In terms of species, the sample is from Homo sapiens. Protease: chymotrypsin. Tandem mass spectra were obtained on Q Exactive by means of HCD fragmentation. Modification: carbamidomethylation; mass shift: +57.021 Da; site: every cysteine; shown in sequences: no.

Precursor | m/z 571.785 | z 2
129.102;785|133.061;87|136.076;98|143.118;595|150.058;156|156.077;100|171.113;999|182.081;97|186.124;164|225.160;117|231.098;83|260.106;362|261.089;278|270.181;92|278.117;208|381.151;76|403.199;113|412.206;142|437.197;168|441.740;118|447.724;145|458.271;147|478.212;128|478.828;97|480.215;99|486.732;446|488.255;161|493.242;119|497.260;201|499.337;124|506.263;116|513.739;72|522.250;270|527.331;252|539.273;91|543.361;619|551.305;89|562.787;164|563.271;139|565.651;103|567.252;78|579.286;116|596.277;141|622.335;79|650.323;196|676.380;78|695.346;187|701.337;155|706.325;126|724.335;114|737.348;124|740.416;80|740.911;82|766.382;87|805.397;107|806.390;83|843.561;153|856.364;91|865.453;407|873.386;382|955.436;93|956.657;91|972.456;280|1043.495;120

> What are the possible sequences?
VAVGDHASKQM
How sure: secure, 99%

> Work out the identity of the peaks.
a2+: 143.118
y1+: 150.058
b2+: 171.113
y2-H2O+: 260.106
y2-NH3+: 261.089
b3+: 270.181
y2+: 278.117
GDHA internal: 381.151
y8++: 437.197
y9++: 486.732
b10-H2O++: 488.255
y4+: 493.242
b10++: 497.260
y10-NH3++: 513.739
y10++: 522.250
p-NH3++: 563.271
b6+: 579.286
a7+: 622.335
b7+: 650.323
y6+: 701.337
y8-NH3+: 856.364
b9+: 865.453
y8+: 873.386
y9-NH3+: 955.436
y9+: 972.456
y10+: 1043.495

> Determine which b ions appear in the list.
b2, b3, b6, b7, b9 and b10.

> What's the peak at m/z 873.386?
That peak, m/z 873.386, is y8+: the last 8 residues (GDHASKQM), charge 1+.

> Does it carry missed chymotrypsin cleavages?
Missed cleavages: none.